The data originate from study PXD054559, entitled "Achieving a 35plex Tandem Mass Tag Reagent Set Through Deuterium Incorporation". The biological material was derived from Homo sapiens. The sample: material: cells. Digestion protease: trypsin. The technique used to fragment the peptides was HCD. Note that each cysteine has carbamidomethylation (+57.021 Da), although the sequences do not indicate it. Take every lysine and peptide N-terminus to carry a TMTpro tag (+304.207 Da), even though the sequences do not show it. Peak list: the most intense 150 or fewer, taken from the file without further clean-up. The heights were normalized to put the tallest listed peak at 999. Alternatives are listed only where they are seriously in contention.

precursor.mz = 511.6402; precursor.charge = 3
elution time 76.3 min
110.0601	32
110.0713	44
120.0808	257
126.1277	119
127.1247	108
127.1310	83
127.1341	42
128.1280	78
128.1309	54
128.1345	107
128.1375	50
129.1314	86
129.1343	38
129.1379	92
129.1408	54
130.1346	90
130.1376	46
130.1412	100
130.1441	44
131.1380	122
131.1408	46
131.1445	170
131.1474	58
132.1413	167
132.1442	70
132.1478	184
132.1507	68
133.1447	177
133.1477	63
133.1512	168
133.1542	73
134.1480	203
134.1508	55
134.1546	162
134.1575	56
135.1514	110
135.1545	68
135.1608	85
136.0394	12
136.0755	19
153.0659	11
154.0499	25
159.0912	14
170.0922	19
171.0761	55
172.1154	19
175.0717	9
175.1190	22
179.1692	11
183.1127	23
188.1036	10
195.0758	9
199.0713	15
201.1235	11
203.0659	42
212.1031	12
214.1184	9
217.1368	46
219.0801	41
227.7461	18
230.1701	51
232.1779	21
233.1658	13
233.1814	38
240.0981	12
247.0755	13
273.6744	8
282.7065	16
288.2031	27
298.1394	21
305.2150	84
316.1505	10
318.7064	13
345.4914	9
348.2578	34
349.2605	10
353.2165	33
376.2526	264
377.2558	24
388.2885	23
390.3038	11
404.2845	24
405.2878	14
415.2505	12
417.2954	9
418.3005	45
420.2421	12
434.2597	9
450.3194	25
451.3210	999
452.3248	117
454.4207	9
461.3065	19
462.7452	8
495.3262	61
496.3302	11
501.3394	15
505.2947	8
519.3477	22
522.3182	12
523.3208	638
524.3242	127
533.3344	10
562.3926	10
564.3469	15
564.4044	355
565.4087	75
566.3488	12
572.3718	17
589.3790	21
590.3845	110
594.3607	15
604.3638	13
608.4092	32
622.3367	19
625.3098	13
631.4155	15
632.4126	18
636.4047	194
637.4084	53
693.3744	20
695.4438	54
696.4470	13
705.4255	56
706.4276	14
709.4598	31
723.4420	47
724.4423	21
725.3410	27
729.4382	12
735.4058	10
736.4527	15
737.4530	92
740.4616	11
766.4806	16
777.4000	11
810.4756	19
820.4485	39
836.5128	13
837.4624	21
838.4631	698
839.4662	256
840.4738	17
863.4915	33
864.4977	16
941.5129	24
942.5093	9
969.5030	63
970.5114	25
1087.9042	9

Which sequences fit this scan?
AFLSDMIK (99%)

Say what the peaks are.
* 451.3210 = y_1+
* 838.4631 = b_5+
* 523.3208 = b_2+
* 564.4044 = y_2+
* 376.2526 = b_1+
* 120.0808 = F immonium
* 839.4662 = b_5+ M+1
* 134.1480 = reporter
* 636.4047 = b_3+
* 132.1478 = reporter
* 133.1447 = reporter
* 131.1445 = reporter
* 133.1512 = reporter
* 132.1413 = reporter
* 134.1546 = reporter
* 524.3242 = b_2+ M+1
* 131.1380 = reporter
* 126.1277 = reporter
* 452.3248 = y_1+ M+1
* 135.1514 = reporter
* 127.1247 = reporter
* 128.1345 = reporter
* 130.1412 = reporter
* 129.1379 = reporter
* 130.1346 = reporter
* 129.1314 = reporter
* 135.1608 = reporter
* 305.2150 = tag ion
* 127.1310 = reporter
* 128.1280 = reporter
* 565.4087 = y_2+ M+1
* 133.1542 = reporter
* 132.1442 = reporter
* 135.1545 = reporter
* 132.1507 = reporter
* 969.5030 = b_6+
* 133.1477 = reporter
* 495.3262 = a_2+
* 131.1474 = reporter
* 134.1575 = reporter
* 705.4255 = b_4-H2O+
* 134.1508 = reporter
* 695.4438 = y_3+
* 128.1309 = reporter
* 129.1408 = reporter
* 637.4084 = b_3+ M+1
* 128.1375 = reporter
* 723.4420 = b_4+
* 131.1408 = reporter
* 130.1376 = reporter
* 130.1441 = reporter
* 127.1341 = reporter
* 203.0659 = internal SD
* 219.0801 = internal DM-CO
* 820.4485 = b_5-H2O+
* 129.1343 = reporter
* 348.2578 = a_1+
* 608.4092 = a_3+
* 970.5114 = b_6+ M+1
* 377.2558 = b_1+ M+1
* 941.5129 = a_6+
* 183.1127 = internal LS-H2O
* 724.4423 = b_4+ M+1
* 298.1394 = internal LSD-H2O
* 810.4756 = y_4+
* 840.4738 = b_5+ M+2
* 282.7065 = y_2++
* 706.4276 = b_4-H2O+ M+1
* 247.0755 = internal DM
* 696.4470 = y_3+ M+1
* 496.3302 = a_2+ M+1
* 201.1235 = internal LS
* 316.1505 = internal LSD
* 349.2605 = a_1+ M+1
* 175.0717 = internal SD-CO
* 942.5093 = a_6+ M+1

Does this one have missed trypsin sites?
Missed sites: 0.

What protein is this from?
Lipopolysaccharide-responsive and beige-like anchor protein (LRBA, P50851), residues 841 to 848.